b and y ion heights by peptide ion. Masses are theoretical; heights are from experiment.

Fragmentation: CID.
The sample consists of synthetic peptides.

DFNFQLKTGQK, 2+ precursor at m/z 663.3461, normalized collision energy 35
263.103 170 b2
275.171 30 y2
332.193 180 y3
433.241 599 y4
475.277 30 y8(2+)
524.214 20 b4
532.298 999 y9(2+)
561.336 10 y5
590.293 10 b10(2+)
605.833 709 y10(2+)
652.273 40 b5
893.452 210 b7
994.499 90 b8
1051.521 30 b9
1063.589 130 y9
1179.579 130 b10

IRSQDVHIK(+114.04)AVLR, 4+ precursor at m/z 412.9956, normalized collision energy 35
175.119 20 y1
194.139 10 y3(2+)
229.658 30 y4(2+)
243.145 20 b4(2+)
270.192 30 b2
288.203 200 y2
300.659 30 b5(2+)
350.727 260 y5(2+)
387.271 120 y3
388.900 20 y9(3+)
397.891 140 b9(3+)
418.722 40 b7(2+)
421.570 70 b10(3+)
454.593 150 b11(3+)
458.309 130 y4
460.597 120 y11(3+)
475.798 90 y7(2+)
485.283 20 b4
492.288 20 b12(3+)
512.630 999 y12(3+)
525.333 100 y8(2+)
582.846 80 y9(2+)
596.333 30 b9(2+)
600.310 160 b5
631.852 30 b10(2+)
690.391 20 y11(2+)
699.378 20 b6
700.446 10 y5

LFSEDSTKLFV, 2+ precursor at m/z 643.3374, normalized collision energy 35
261.160 210 b2
265.155 310 y2
348.192 40 b3
378.239 50 y3
454.722 30 b8(2+)
469.745 20 y8(2+)
477.234 50 b4
506.334 80 y4
511.264 200 b9(2+)
513.261 70 y9(2+)
584.798 999 b10(2+)
586.795 70 y10(2+)
592.261 90 b5
607.381 90 y5
679.293 30 b6
694.413 100 y6
780.341 40 b7
809.440 110 y7
908.436 230 b8
938.483 50 y8
1021.520 759 b9
1025.515 430 y9
1168.589 190 b10
1172.583 10 y10

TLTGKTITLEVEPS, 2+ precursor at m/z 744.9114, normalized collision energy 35
332.145 70 y3
358.221 30 b7(2+)
431.214 30 y4
501.303 20 b5
529.808 20 b10(2+)
560.256 220 y5
579.342 50 b11(2+)
587.322 10 y11(2+)
602.351 30 b6
637.846 100 y12(2+)
643.864 200 b12(2+)
673.340 70 y6
692.390 140 b13(2+)
715.435 140 b7
774.388 90 y7
816.483 80 b8
887.472 10 y8
929.567 470 b9
988.520 10 y9
1058.609 160 b10
1157.678 310 b11
1173.636 90 y11
1274.684 20 y12
1286.720 999 b12

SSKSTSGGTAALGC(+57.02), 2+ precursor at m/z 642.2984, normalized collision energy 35
236.070 400 y2
349.154 200 y3
390.198 30 b4
420.191 120 y4
432.707 40 b10(2+)
468.225 120 b11(2+)
491.246 260 b5
524.767 60 b12(2+)
553.278 80 b13(2+)
555.266 160 y12(2+)
578.278 210 b6
592.276 80 y6
598.782 70 y13(2+)
635.299 60 b7
692.321 50 b8
706.319 210 y8
793.369 360 b9
864.406 210 b10
894.399 20 y10
935.443 490 b11
981.431 70 y11
1048.527 999 b12
1105.548 280 b13
1109.526 20 y12

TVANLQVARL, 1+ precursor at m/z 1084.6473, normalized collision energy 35
359.240 30 y3
458.309 50 y4
499.287 110 b5
586.367 140 y5
627.346 100 b6
699.451 150 y6
726.414 90 b7
797.452 30 b8
813.494 90 y7
884.531 100 y8
953.553 999 b9
983.600 90 y9

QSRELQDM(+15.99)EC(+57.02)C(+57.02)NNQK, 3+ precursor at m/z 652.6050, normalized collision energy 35
275.171 103 y2
332.148 34 y5(2+)
371.696 69 b6(2+)
372.199 138 b3
389.214 241 y3
412.163 344 y6(2+)
429.209 172 b7(2+)
476.684 138 y7(2+)
501.242 69 b4
502.727 172 b8(2+)
503.257 482 y4
550.202 517 y8(2+)
567.248 586 b9(2+)
607.715 413 y9(2+)
614.326 413 b5
663.288 792 y5
671.745 241 y10(2+)
727.279 207 b11(2+)
728.287 138 y11(2+)
742.384 413 b6
784.300 276 b12(2+)
792.808 69 y12(2+)
823.319 999 y6
841.322 413 b13(2+)
857.411 310 b7
870.859 103 y13(2+)
905.351 689 b14(2+)
914.375 103 y14(2+)
952.361 551 y7
1004.447 103 b8
1099.396 379 y8
1133.489 103 b9
1214.423 138 y9

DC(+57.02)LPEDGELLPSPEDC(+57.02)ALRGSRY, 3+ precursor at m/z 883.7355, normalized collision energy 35
276.065 20 b2
389.149 30 b3
662.309 10 y11(2+)
705.825 10 y12(2+)
730.271 10 b6
754.352 370 y13(2+)
810.894 140 y14(2+)
867.436 50 y15(2+)
916.335 10 b8
931.957 20 y16(2+)
960.468 110 y17(2+)
1017.981 50 y18(2+)
1029.419 30 b9
1082.502 20 y19(2+)
1131.029 999 y20(2+)
1142.503 90 b10
1187.571 120 y21(2+)

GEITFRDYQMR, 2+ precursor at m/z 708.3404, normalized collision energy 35
300.155 30 b3
306.159 20 y2
352.690 50 b6(2+)
401.203 20 b4
434.218 40 y3
491.735 20 b8(2+)
508.243 30 y7(2+)
548.271 10 b5
555.764 10 b9(2+)
558.766 20 y8(2+)
597.281 609 y4
615.308 999 y9(2+)
621.285 20 b10(2+)
679.830 70 y10(2+)
712.308 40 y5
819.400 539 b7
868.409 20 y6
982.463 40 b8
1110.521 110 b9
1241.562 110 b10

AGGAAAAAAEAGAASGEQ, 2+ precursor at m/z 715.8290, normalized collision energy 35
257.124 20 b4
276.119 90 y2
328.162 240 b5
333.140 140 y3
399.199 170 b6
420.173 390 y4
470.236 420 b7
491.210 739 y5
541.273 709 b8
562.247 320 y6
612.310 639 b9
619.268 679 y7
690.305 999 y8
741.353 769 b10
812.390 729 b11
819.348 749 y9
869.411 220 b12
890.385 829 y10
940.448 779 b13
961.422 619 y11
1011.485 869 b14
1032.459 380 y12
1098.517 490 b15
1103.496 210 y13
1155.539 80 b16
1174.533 150 y14
1245.571 20 y15
1284.582 689 b17

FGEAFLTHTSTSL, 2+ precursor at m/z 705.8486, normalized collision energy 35
205.097 38 b2
219.134 139 y2
320.182 76 y3
334.140 152 b3
405.177 316 b4
407.214 51 y4
430.230 25 y8(2+)
452.222 25 b8(2+)
502.745 25 b9(2+)
503.764 51 y9(2+)
508.261 177 y5
539.282 63 y10(2+)
546.261 101 b10(2+)
552.245 316 b5
596.785 114 b11(2+)
603.804 177 y11(2+)
632.314 101 y12(2+)
640.301 847 b12(2+)
645.320 455 y6
665.329 544 b6
746.368 809 y7
766.377 139 b7
859.452 999 y8
903.436 291 b8
1004.484 215 b9
1006.520 797 y9
1077.557 329 y10
1091.516 379 b10
1192.563 569 b11
1206.600 51 y11
1263.622 13 y12
1279.595 63 b12

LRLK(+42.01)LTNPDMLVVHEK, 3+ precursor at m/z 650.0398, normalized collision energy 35
207.111 10 y3(2+)
256.645 40 y4(2+)
270.192 70 b2
276.155 90 y2
277.195 30 b4(2+)
306.179 20 y5(2+)
333.737 50 b5(2+)
362.721 30 y6(2+)
383.277 80 b3
384.261 100 b6(2+)
413.214 220 y3
428.241 150 y7(2+)
441.282 100 b7(2+)
485.755 120 y8(2+)
489.808 60 b8(2+)
512.283 340 y4
534.281 659 y9(2+)
547.322 270 b9(2+)
553.382 250 b4
591.303 480 y10(2+)
611.351 719 y5
612.842 480 b10(2+)
641.827 999 y11(2+)
666.466 340 b5
669.384 230 b11(2+)
698.369 140 y12(2+)
718.918 150 b12(2+)
724.435 549 y6
767.514 290 b6
768.453 320 b13(2+)
783.421 150 y13(2+)
836.982 370 b14(2+)
839.963 120 y14(2+)
855.476 260 y7
881.557 659 b7
901.503 450 b15(2+)
918.014 120 y15(2+)
970.503 90 y8
978.609 20 b8
1067.555 380 y9
1093.636 150 b9
1181.598 30 y10
1224.677 30 b10

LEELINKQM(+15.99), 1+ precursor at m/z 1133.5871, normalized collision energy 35
372.177 80 b3
422.207 150 y3
485.261 160 b4
536.250 370 y4
598.345 220 b5
649.334 120 y5
712.388 110 b6
762.418 170 y6
840.483 260 b7
891.460 190 y7
968.541 999 b8